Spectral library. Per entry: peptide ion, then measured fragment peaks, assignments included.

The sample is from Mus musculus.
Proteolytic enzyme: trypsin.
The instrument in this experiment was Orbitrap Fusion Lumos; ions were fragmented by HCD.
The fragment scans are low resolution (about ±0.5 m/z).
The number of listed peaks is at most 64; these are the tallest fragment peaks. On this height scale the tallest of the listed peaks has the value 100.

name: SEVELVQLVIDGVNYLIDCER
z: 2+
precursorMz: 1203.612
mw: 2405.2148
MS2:
532.3 (100)
1205.7 (59)
1410.7 (38)
1182.7 (38)
1464.8 (36)
1297.7 (35)
1411.7 (35)
445.3 (31) [b4]
1183.7 (31)
1298.6 (30)
558.4 (29) [b5]
1510.8 (27)
631.4 (25)
1693.0 (25)
1234.7 (24)
1577.9 (23)
1509.8 (22)
175.1 (22) [y1]
1181.6 (21) [y10]
1363.7 (21) [b13-H2O]
272.1 (21)
217.1 (20) [b2]
601.3 (20)
342.2 (19)
540.4 (19) [b5-H2O]
899.5 (18)
155.0 (17)
657.4 (16) [b6]
959.6 (16)
320.2 (16)
1694.0 (16)
399.3 (16)
446.2 (15)
204.1 (15)
1412.8 (14)
748.6 (14) [y6]
407.2 (14) [y3]
785.6 (14) [b7]
391.1 (13)
244.1 (13)
441.3 (13)
573.3 (12)
1087.6 (12)
341.2 (12)
429.2 (12)
316.1 (12) [b3]
228.2 (12)
1187.8 (11)
749.5 (11)
1235.7 (11)
409.2 (11)
229.2 (11)
1465.9 (11)
1184.6 (11)
1508.8 (11) [y13]
442.2 (11)
504.3 (11) [y4-H2O]
559.3 (11) [b5 isotope]
531.3 (11)
898.4 (11) [b8]
1065.2 (10)
243.2 (10)
1206.9 (10)
583.4 (10)
$$$$
Reliability: firm, 99%

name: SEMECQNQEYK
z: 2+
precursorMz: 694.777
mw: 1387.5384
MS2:
217.1 (100) [b2]
340.2 (78)
397.2 (76)
1048.5 (73)
912.5 (67) [y7]
1041.5 (64) [y8]
1172.6 (64) [y9]
189.1 (63) [a2]
581.3 (60)
1049.5 (49)
226.2 (48)
171.0 (46)
630.3 (42)
862.4 (40)
1031.6 (36)
261.0 (32)
606.3 (31)
734.4 (31)
805.4 (28) [b7-NH3]
431.8 (28)
1042.5 (28) [y8 isotope]
468.2 (28)
233.1 (27)
438.2 (27)
1173.5 (26) [y9 isotope]
155.1 (25)
913.4 (25) [y7 isotope]
341.2 (25)
934.5 (24)
920.5 (24)
863.4 (24)
439.2 (23)
310.2 (23) [y2]
516.4 (23)
681.5 (23) [y5]
596.3 (22)
1030.6 (22)
169.1 (22)
663.3 (21) [y5-H2O]
991.5 (20)
367.8 (20)
147.1 (19) [y1]
172.1 (19)
809.4 (19) [y6]
792.4 (19) [y6-NH3]
735.5 (18)
284.2 (18)
567.3 (17) [y4]
564.3 (17)
243.1 (17)
398.2 (17)
141.1 (17)
580.4 (17) [b5]
806.5 (17) [b7-NH3 isotope]
348.2 (16) [b3]
187.0 (16)
1032.5 (16)
935.5 (16)
821.4 (16)
764.4 (15)
436.3 (15)
454.1 (15)
578.5 (15)
822.5 (14)
$$$$
Reliability: firm, 99%

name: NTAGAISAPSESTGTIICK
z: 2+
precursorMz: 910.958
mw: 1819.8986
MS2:
1135.6 (100) [y11]
1293.7 (78) [y13]
1136.6 (32) [y11 isotope]
415.1 (31) [b5]
216.1 (27) [b2]
1206.7 (27) [y12]
1294.7 (25) [y13 isotope]
1406.8 (24) [y14]
397.2 (20) [b5-H2O]
344.2 (18) [b4]
398.1 (15)
893.5 (14)
269.1 (14) [b3-H2O]
455.2 (13)
456.2 (13)
639.3 (12)
272.2 (12)
822.5 (12) [y8]
555.3 (11)
484.2 (11)
634.4 (11) [y6]
755.4 (10) [a9]
1207.7 (10) [y12 isotope]
510.3 (10) [b6-H2O]
511.3 (9)
370.1 (9)
200.2 (9)
528.3 (9) [b6]
287.1 (9) [b3]
327.2 (8) [b4-NH3]
1534.9 (8) [y16]
285.2 (8)
1117.7 (8) [y11-H2O]
526.2 (8)
500.3 (8) [a6]
387.2 (8) [a5]
250.1 (8) [y2]
1407.8 (7) [y14 isotope]
735.4 (7) [y7]
642.4 (7)
892.5 (7)
886.4 (7)
326.2 (6) [b4-H2O]
476.4 (6)
314.2 (6)
313.1 (6)
773.4 (6)
913.4 (6)
188.1 (6) [a2]
1477.9 (6) [y15]
171.1 (6)
1535.8 (6) [y16 isotope]
254.2 (6)
293.2 (6)
198.1 (6) [b2-H2O]
568.3 (6) [y11²⁺]
363.2 (6) [y3]
255.2 (5)
1203.7 (5)
439.3 (5)
228.1 (5)
525.2 (5)
969.5 (5)
556.3 (5)
$$$$
Reliability: firm, 99%

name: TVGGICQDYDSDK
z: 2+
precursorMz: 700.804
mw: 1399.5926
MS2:
173.1 (100) [a2]
1200.5 (73) [y11]
1201.5 (34) [y11 isotope]
973.4 (33) [y8]
441.2 (32)
201.1 (24) [b2]
342.2 (21)
458.3 (16)
199.2 (14)
1174.7 (14)
587.8 (14)
213.2 (13)
554.3 (12)
470.3 (12)
260.1 (11)
488.4 (11)
627.3 (11) [y5]
974.4 (11) [y8 isotope]
227.1 (10)
413.3 (10)
742.3 (10) [y6]
1011.6 (9)
726.5 (9)
482.3 (9)
129.1 (8) [y1-H2O]
136.0 (8) [imm Y]
940.5 (8)
185.1 (8)
464.3 (8) [y4]
315.2 (8) [b4]
1143.5 (7) [y10]
272.2 (7)
312.2 (7)
147.1 (7) [y1]
349.2 (7) [y3]
644.6 (6)
359.2 (6)
442.3 (6)
683.4 (6)
229.1 (6)
1175.7 (5)
526.4 (5)
598.4 (5)
870.3 (5) [y7]
343.1 (5)
588.5 (5)
258.1 (5) [b3]
1144.5 (5) [y10 isotope]
175.1 (5)
174.0 (5)
825.5 (5)
331.2 (5) [y3-H2O]
459.1 (5)
455.2 (5)
1086.4 (4) [y9]
390.2 (4)
440.3 (4)
682.4 (4)
506.3 (4)
228.1 (4)
853.3 (4) [y7-NH3]
400.3 (4) [a5]
328.1 (4)
350.1 (4)
$$$$
Reliability: firm, 99%

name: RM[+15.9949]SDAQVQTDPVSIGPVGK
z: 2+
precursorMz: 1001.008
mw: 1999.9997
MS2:
969.3 (100)
457.2 (44) [y5]
1084.6 (40)
1148.6 (33) [b10]
853.6 (31) [y9]
400.3 (22) [y4]
204.1 (22) [y2]
1085.5 (17)
657.5 (14) [y7]
854.6 (12) [y9 isotope]
570.4 (12) [y6]
1149.5 (11) [b10 isotope]
272.1 (9)
1480.9 (9)
960.2 (8)
169.0 (8)
952.5 (7)
1452.8 (7)
1537.8 (7)
155.1 (6)
458.1 (6) [y5 isotope]
1280.7 (6)
254.2 (6)
442.3 (6)
506.3 (6) [b4]
992.4 (6)
1544.8 (5) [b14]
186.1 (5) [y2-H2O]
804.4 (5) [b7]
1344.7 (5) [b12]
740.4 (5)
1481.8 (5)
266.2 (5)
439.3 (4) [y5-H2O]
658.5 (4) [y7 isotope]
983.4 (4)
1367.7 (4)
623.4 (4)
454.2 (4)
1067.5 (4)
1538.8 (4)
961.1 (4)
1114.4 (4)
1345.8 (4) [b12 isotope]
1281.7 (4)
1601.8 (4) [b15]
970.5 (3)
1349.7 (3)
197.2 (3)
284.2 (3)
1316.7 (3) [a12]
311.2 (3)
951.7 (3)
226.1 (3)
129.0 (3)
1453.8 (3)
1197.7 (3) [y12]
1033.5 (3) [b9]
1517.8 (3)
1431.7 (3) [b13]
1131.5 (3) [b10-NH3]
147.2 (3) [y1]
622.2 (3)
933.4 (3)
$$$$
Reliability: firm, 99%

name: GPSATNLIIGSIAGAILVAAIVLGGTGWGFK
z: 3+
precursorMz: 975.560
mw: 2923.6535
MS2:
957.7 (100) [y20²⁺]
709.4 (21)
958.6 (18)
809.5 (10) [y8]
719.2 (7) [b16²⁺]
775.8 (6)
662.6 (6) [b15²⁺]
825.2 (5) [b18²⁺]
810.5 (5) [y8 isotope]
627.1 (4)
922.5 (4) [y9]
752.4 (3) [y7]
1021.6 (3) [y10]
754.4 (3) [b8]
710.4 (3)
351.2 (3) [y3]
860.8 (3) [b19²⁺]
339.3 (3)
1323.8 (3) [b15]
1205.7 (3) [y12]
496.5 (3)
1134.8 (3) [y11]
598.5 (3)
1276.8 (2) [y13]
1324.8 (2) [b15 isotope]
340.3 (2)
1022.6 (2) [y10 isotope]
867.6 (2) [b9]
923.6 (2) [y9 isotope]
355.2 (2)
418.3 (2)
1206.7 (2) [y12 isotope]
184.1 (2)
826.1 (2)
1135.7 (2) [y11 isotope]
753.4 (2) [y7 isotope]
924.5 (2)
594.3 (2)
537.4 (1)
720.1 (1)
155.0 (1)
861.7 (1)
868.6 (1) [b9 isotope]
811.5 (1)
284.3 (1)
175.1 (1)
737.3 (1)
939.7 (1)
1277.8 (1) [y13 isotope]
706.5 (1)
227.2 (1)
940.7 (1)
272.2 (1)
147.1 (1)
185.1 (1)
407.3 (1)
641.4 (1)
663.6 (1)
341.3 (1)
313.2 (1)
1325.9 (1)
966.9 (1)
776.6 (1)
628.0 (1)
$$$$
Reliability: firm, 99%